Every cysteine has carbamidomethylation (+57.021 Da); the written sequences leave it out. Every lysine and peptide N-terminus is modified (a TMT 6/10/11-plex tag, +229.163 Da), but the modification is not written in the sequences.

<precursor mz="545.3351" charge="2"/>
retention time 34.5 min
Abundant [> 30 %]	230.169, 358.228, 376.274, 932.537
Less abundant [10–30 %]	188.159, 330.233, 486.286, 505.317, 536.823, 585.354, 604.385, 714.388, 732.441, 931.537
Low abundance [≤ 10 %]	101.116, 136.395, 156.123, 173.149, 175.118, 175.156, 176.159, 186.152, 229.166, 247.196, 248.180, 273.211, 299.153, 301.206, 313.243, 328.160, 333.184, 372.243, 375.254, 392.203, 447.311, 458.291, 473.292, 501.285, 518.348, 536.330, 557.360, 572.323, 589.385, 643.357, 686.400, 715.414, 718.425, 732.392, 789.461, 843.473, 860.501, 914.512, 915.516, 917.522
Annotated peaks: 376.274 y1 +K | 447.311 y2 +A | 518.348 y3 +A | 589.385 y4 +A | 718.425 y5 +E | 789.461 y6 +A | 301.206 b1 +A | 372.243 b2 +A | 501.285 b3 +E | 572.323 b4 +A | 643.357 b5 +A | 714.388 b6 +A | 273.211 a1 | 473.292 a3 | 686.400 a6 | 536.330 parent-H2O²⁺ | 536.823 parent-NH3²⁺ | 230.169 intact tag
Candidates:
* AAEAAAK, probability 99%
Calculated monoisotopic mass: 1088.6596 Da
Intensity explained: 38%
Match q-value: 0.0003
Species: Mus musculus
Measured neutral mass: 1088.656 Da
Order not shown by the fragments: none

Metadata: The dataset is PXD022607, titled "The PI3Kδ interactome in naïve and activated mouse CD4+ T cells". Species of origin: Mus musculus. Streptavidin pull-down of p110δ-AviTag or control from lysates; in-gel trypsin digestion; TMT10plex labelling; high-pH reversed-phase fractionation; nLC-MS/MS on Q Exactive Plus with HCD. Cleaved with trypsin. Instrument and fragmentation method: Q Exactive Plus, HCD.